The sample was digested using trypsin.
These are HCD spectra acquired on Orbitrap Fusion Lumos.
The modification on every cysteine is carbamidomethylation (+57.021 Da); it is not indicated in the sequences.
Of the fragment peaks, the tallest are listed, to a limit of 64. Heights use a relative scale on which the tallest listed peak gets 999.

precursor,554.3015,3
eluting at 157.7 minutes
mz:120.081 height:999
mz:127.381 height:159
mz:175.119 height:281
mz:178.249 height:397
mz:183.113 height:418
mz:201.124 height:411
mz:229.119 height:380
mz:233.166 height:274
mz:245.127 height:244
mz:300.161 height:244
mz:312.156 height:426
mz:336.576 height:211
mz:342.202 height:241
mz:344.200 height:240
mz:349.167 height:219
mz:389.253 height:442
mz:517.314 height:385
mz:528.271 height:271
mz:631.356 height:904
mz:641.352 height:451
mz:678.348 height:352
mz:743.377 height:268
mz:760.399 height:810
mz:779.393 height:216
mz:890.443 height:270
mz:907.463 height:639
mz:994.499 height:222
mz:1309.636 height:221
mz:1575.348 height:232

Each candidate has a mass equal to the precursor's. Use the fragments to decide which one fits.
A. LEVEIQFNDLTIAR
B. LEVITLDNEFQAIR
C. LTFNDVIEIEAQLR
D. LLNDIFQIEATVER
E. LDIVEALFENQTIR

Option E. b and y ions with a match: 2 for A, 2 for B, 1 for C, 1 for D and 9 for E.

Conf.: 0.99
Marked peaks:
| m/z | ion |
|---|---|
| 120.081 | imm. F |
| 631.356 | y5 |
| 760.399 | y6 |
| 907.463 | y7 |
| 641.352 | b6 |
| 389.253 | y3 |
| 201.124 | a2 |
| 517.314 | y4 |
| 229.119 | b2 |
| 175.119 | y1 |
| 890.443 | y7-NH3 |
| 743.377 | y6-NH3 |
| 342.202 | b3 |